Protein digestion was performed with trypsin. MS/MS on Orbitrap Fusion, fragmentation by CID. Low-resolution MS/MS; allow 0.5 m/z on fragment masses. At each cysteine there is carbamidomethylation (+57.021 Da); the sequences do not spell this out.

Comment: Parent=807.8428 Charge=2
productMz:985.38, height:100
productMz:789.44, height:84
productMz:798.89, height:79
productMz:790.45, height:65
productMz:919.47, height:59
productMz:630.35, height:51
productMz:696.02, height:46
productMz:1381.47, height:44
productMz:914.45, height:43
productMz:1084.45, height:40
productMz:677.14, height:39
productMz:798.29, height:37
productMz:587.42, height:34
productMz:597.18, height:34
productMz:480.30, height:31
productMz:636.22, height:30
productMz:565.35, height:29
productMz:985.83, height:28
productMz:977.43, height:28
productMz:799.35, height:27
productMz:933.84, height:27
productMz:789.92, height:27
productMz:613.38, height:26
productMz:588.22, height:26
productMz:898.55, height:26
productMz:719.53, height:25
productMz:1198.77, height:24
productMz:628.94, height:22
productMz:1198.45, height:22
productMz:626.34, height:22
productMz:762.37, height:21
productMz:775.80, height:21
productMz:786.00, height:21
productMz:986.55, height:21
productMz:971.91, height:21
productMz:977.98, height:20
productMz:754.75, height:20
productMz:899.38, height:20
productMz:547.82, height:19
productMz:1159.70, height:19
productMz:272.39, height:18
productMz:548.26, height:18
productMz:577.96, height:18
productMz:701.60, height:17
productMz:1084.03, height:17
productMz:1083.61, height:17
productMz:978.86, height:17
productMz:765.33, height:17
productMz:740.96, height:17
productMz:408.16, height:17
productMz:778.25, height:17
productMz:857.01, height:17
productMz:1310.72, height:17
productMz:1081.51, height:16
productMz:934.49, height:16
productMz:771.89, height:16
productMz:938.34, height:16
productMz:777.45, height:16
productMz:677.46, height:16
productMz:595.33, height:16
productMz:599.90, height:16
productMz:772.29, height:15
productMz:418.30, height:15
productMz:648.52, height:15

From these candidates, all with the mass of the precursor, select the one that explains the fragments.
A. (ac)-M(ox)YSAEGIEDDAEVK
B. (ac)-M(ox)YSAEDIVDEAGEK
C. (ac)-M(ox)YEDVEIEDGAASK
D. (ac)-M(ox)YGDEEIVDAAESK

Answer: C

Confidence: probable
Next best: DMGLNVAM(ox)MADSTSR (unlikely)
Fragment annotation (best match): y6 (548.26) | y7 (677.14) | y9 (919.47) | b4 (597.18) | b5 (696.02) | b7 (938.34) | b12 (1381.47) | y8-H2O (772.29) | precursor-H2O++ (798.89)